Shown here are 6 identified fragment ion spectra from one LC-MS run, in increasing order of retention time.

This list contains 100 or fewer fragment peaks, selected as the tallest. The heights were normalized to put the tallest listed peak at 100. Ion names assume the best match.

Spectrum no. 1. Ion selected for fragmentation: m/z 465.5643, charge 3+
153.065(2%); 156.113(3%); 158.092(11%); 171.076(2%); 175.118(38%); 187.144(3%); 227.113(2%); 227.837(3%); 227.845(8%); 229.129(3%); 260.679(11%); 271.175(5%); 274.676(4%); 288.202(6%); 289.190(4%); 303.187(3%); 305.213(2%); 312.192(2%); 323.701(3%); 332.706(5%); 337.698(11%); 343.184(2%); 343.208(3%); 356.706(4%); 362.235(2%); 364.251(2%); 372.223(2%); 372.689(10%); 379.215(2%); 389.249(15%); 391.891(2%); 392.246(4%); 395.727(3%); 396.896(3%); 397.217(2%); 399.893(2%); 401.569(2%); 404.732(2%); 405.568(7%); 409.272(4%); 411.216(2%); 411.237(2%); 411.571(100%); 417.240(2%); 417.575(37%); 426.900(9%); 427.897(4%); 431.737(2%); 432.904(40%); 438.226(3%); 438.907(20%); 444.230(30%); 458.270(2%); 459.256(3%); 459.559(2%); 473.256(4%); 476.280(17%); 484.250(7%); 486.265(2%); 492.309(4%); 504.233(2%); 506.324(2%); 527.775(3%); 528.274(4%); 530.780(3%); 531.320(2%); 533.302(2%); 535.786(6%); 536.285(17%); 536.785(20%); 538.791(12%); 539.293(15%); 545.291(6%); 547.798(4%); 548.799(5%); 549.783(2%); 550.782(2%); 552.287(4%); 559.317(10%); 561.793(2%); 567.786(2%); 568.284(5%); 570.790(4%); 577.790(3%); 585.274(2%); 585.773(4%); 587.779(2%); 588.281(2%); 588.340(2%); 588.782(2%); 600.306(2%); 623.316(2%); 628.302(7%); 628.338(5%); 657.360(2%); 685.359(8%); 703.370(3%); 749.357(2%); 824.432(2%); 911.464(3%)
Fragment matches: 175.12 is y1, 288.20 is y2, 389.25 is y3, 476.28 is y4, 623.32 is y5, 392.25 is b1, 274.68 is b2++, 303.19 is b3++, 158.09 is y1-NH3, 271.18 is y2-NH3, 372.22 is y3-NH3, 458.27 is y4-H2O, 459.26 is y4-NH3, 559.32 is y5-CH4SO, 749.36 is y7-H3PO4, 531.32 is b2-NH3, 588.34 is b3-NH3, 337.70 is b4-H3PO4++, 411.22 is b5-H3PO4++, 561.79 is b8-H3PO4++, 364.25 is a1, 432.90 is p-H3PO4+++, 444.23 is p-CH4SO+++, 459.56 is p-H2O+++, 305.21 is whole tag
Best hit: [+304.2071]-SRGS[+79.9663]M[+15.9949]STLR
Reliability: 99%
Other possibilities: none found
Chemical formula: C46[13C]7H97N16[15N]2O21PS
Organism: Homo sapiens

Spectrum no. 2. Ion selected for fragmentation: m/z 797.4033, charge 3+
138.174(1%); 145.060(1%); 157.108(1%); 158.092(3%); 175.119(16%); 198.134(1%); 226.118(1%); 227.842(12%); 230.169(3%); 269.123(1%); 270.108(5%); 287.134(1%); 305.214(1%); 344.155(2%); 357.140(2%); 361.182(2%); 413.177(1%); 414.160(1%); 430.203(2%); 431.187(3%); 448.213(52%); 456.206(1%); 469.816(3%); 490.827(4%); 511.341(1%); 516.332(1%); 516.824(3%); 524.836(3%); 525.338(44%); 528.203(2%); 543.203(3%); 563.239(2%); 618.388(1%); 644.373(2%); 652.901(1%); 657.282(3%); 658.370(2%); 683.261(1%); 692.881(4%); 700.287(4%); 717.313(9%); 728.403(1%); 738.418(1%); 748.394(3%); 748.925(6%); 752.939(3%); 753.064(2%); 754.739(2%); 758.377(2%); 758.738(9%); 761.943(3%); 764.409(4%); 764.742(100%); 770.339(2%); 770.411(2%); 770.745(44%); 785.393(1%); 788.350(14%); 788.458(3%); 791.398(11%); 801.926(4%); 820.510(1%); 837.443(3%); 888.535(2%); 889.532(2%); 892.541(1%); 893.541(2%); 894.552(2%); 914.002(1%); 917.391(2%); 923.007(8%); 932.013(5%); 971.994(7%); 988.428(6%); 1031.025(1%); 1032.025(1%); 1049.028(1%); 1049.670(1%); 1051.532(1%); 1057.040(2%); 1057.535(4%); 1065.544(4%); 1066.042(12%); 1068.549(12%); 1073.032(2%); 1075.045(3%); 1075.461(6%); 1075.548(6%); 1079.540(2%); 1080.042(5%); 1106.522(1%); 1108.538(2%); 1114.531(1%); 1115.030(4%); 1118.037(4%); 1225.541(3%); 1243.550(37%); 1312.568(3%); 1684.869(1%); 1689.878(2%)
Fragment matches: 175.12 is y1, 361.18 is y3, 448.21 is y4, 563.24 is y5, 717.31 is y7, 788.35 is y8, 917.39 is y9, 988.43 is y10, 1075.46 is y11, 1243.55 is y13, 490.83 is b3++, 658.37 is b6++, 801.93 is b9++, 837.44 is b10++, 971.99 is b13++, 1108.54 is b16++, 157.11 is y1-H2O, 158.09 is y1-NH3, 287.13 is y2-NH3, 344.16 is y3-NH3, 430.20 is y4-H2O, 431.19 is y4-NH3, 700.29 is y7-NH3, 770.34 is y8-H2O, 1225.54 is y13-H2O, 1312.57 is y14-H3PO4, 1049.67 is b4-H3PO4, 525.34 is b4-H3PO4++, 652.90 is b7-H3PO4++, 692.88 is b7-H2O++, 728.40 is b8-H2O++, 752.94 is b9-H3PO4++, 788.46 is b10-H3PO4++, 923.01 is b13-H3PO4++, 764.74 is p-H3PO4+++, 791.40 is p-H2O+++, 145.06 is internal SG, 226.12 is internal APG, 270.11 is internal PGD, 357.14 is internal PGDS, 414.16 is internal PGDSG, 456.21 is internal PASAE, 543.20 is internal PGDSGE, 305.21 is whole tag
Best hit: [+304.2071]-K[+304.2071]SRS[+79.9663]PASAEAPGDSGER
Reliability: 99%
Other possibilities: none found
Chemical formula: C83[13C]14H163N26[15N]4O37P
Organism: Homo sapiens

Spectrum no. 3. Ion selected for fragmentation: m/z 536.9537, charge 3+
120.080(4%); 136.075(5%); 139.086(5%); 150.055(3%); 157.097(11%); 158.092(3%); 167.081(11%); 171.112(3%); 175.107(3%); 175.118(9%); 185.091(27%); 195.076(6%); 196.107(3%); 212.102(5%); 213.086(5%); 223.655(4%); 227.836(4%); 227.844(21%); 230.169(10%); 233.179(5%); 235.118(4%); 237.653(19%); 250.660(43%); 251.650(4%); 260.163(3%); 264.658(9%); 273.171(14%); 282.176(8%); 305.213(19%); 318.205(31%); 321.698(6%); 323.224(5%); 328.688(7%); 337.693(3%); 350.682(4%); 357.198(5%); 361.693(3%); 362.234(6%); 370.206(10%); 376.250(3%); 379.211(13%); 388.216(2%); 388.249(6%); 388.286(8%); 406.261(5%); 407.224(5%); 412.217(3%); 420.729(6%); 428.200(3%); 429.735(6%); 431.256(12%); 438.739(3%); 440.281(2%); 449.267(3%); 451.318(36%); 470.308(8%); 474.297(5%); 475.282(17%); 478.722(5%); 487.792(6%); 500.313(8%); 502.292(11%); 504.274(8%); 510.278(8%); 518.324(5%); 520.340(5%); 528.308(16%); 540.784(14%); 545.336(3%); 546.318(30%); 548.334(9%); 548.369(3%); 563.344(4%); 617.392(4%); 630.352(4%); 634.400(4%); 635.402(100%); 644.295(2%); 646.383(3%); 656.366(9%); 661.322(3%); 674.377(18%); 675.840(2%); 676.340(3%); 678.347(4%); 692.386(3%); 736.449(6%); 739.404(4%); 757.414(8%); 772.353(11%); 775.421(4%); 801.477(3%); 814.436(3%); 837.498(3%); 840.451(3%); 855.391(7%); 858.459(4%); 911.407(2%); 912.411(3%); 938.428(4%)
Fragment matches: 451.32 is y1, 635.40 is y3, 318.21 is y3++, 736.45 is y4, 837.50 is y5, 406.26 is b1, 644.30 is b3, 772.35 is b4, 520.34 is y2-H2O, 617.39 is y3-H2O, 475.28 is b2-H3PO4, 546.32 is b3-H3PO4, 674.38 is b4-H3PO4, 775.42 is b5-H3PO4, 855.39 is b5-H2O, 305.21 is whole tag
Best hit: [+304.2071]-TS[+79.9663]AQTTPSK[+304.2071]
Reliability: 95%
Other possibilities: none found
Chemical formula: C53[13C]14H116N13[15N]4O25P
Organism: Homo sapiens

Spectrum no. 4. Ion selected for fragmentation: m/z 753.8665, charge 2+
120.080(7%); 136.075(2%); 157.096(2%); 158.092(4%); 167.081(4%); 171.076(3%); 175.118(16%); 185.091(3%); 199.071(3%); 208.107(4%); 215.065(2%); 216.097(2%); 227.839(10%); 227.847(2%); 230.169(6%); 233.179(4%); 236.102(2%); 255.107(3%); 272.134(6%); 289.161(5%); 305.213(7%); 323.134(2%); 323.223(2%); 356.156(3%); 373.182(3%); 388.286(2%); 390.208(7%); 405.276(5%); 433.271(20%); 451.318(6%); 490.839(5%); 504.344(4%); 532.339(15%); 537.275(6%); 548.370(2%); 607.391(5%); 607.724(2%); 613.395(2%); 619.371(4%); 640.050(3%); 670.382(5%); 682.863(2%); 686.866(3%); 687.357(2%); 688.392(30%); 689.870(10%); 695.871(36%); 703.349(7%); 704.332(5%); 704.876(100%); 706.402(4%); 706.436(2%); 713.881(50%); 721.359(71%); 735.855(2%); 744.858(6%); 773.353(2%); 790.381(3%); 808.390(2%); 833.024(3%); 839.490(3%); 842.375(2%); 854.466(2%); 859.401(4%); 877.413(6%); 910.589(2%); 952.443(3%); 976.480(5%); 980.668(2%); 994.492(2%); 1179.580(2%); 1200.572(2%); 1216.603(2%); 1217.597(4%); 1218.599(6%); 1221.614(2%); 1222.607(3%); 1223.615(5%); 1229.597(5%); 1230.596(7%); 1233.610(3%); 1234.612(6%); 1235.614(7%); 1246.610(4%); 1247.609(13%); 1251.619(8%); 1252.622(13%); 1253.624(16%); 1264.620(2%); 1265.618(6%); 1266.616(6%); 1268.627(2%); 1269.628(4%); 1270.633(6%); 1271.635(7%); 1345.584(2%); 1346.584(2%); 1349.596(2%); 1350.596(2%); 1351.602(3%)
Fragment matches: 175.12 is y1, 289.16 is y2, 390.21 is y3, 537.28 is y4, 721.36 is y6, 433.27 is b1, 532.34 is b2, 619.37 is b3, 158.09 is y1-NH3, 272.13 is y2-NH3, 373.18 is y3-NH3, 703.35 is y6-H2O, 704.33 is y6-NH3, 790.38 is y7-H3PO4, 877.41 is y8-H3PO4, 976.48 is y9-H3PO4, 688.39 is b4-H3PO4, 952.44 is b6-H2O, 405.28 is a1, 504.34 is a2, 704.88 is p-H3PO4++, 744.86 is p-H2O++, 157.10 is internal PS-CO, 167.08 is internal PS-H2O, 185.09 is internal PS, 216.10 is internal TN, 120.08 is F immonium, 305.21 is whole tag
Best hit: [+304.2071]-QVSS[+79.9663]PSFTNR
Reliability: 98%
Other possibilities: none found
Chemical formula: C55[13C]7H101N16[15N]2O23P
Organism: Homo sapiens

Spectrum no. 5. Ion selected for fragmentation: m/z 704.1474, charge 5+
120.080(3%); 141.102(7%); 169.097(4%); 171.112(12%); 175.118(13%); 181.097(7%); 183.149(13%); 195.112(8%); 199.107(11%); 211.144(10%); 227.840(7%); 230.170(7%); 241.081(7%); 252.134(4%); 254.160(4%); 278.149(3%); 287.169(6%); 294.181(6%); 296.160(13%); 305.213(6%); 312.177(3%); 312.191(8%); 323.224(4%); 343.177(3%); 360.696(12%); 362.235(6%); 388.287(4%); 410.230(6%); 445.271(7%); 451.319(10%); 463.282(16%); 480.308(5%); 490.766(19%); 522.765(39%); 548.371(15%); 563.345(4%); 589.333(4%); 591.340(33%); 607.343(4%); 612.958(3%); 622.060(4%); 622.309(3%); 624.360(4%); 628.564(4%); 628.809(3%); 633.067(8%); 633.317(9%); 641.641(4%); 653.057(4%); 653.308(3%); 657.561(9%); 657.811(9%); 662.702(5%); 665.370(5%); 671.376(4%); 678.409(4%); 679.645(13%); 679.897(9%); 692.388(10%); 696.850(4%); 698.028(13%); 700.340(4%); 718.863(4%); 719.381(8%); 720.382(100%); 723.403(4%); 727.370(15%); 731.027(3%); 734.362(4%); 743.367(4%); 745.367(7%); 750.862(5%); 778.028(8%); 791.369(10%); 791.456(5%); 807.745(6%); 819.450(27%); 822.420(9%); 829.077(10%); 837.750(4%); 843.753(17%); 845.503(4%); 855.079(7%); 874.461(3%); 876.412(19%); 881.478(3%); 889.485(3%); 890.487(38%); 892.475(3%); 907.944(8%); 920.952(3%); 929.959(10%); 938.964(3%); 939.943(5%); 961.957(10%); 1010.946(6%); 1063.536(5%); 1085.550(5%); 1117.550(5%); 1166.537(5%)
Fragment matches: 175.12 is y1, 791.37 is y7, 522.77 is y9++, 1010.95 is y18++, 1166.54 is y21++, 778.03 is y21+++, 876.41 is y24+++, 362.24 is b1, 463.28 is b2, 591.34 is b3, 720.38 is b4, 819.45 is b5, 890.49 is b6, 727.37 is y7-CH4SO, 490.77 is y9-CH4SO++, 700.34 is y13-H3PO4++, 750.86 is y14-H3PO4++, 961.96 is y18-H3PO4++, 1117.55 is y21-H3PO4++, 445.27 is b2-H2O, 563.35 is a3, 692.39 is a4, 791.46 is a5, 278.15 is internal PPT-H2O, 294.18 is internal TPL-H2O, 296.16 is internal PPT, 312.19 is internal TPL, 607.34 is internal PPTPLT, 305.21 is whole tag
Best hit: [+304.2071]-GTQEVAPPTPLTPTSHTANTS[+79.9663]PRPVSGM[+15.9949]ER
Reliability: 85%
Other possibilities: none found
Chemical formula: C139[13C]7H240N41[15N]2O53PS
Organism: Homo sapiens

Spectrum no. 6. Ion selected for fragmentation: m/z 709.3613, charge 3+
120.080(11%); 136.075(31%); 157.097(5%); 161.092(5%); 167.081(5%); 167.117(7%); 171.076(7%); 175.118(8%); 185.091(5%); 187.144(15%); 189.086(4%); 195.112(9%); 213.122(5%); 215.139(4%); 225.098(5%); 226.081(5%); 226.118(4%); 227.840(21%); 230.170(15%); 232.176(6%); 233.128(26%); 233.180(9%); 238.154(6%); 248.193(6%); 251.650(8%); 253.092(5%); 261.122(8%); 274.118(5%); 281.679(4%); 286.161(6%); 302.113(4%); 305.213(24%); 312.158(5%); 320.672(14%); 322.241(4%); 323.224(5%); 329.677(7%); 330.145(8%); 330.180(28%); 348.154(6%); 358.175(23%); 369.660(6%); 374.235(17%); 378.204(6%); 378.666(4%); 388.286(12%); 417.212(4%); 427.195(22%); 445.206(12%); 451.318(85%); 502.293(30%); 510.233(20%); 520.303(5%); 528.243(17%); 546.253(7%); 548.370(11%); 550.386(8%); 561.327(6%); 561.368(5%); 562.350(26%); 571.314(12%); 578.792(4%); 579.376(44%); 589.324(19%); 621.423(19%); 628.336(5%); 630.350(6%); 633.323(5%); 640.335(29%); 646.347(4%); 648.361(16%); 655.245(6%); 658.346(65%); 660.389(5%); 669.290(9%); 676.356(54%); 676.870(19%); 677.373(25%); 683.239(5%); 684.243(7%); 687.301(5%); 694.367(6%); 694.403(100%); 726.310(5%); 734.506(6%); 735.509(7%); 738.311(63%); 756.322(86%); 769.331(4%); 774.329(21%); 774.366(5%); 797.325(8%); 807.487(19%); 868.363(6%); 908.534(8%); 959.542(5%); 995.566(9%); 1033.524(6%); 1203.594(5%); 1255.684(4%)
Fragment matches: 451.32 is y1, 579.38 is y2, 694.40 is y3, 807.49 is y4, 908.53 is y5, 995.57 is y6, 1255.68 is y8, 676.87 is y9++, 687.30 is b3, 774.33 is b4, 561.37 is y2-H2O, 562.35 is y2-NH3, 281.68 is y2-NH3++, 677.37 is y3-NH3, 502.29 is b2-H3PO4, 589.32 is b3-H3PO4, 669.29 is b3-H2O, 676.36 is b4-H3PO4, 756.32 is b4-H2O, 1033.52 is b7-H3PO4, 157.10 is internal SP-CO, 161.09 is internal ST-CO, 167.08 is internal SP-H2O, 167.12 is internal PP-CO, 171.08 is internal ST-H2O, 185.09 is internal SP, 187.14 is internal TI-CO, 189.09 is internal ST, 195.11 is internal PP, 215.14 is internal TI, 233.13 is internal PY-CO, 261.12 is internal PY, 330.15 is internal PYS-H2O, 348.15 is internal PYS, 358.18 is internal PPY, 445.21 is internal SPPY, 546.25 is internal PPYST, 136.08 is Y immonium, 305.21 is whole tag
Best hit: [+304.2071]-S[+79.9663]QSSPPYSTIDQK[+304.2071]
Reliability: 95%
Other possibilities: [+304.2071]-SQS[+79.9663]SPPYSTIDQK[+304.2071] (5%)
Chemical formula: C77[13C]14H147N18[15N]4O33P
Organism: Homo sapiens

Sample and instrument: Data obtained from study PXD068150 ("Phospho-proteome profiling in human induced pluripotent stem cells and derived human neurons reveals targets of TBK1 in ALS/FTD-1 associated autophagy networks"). Sample species: Homo sapiens. enzyme=trypsin. Acquired with HCD fragmentation.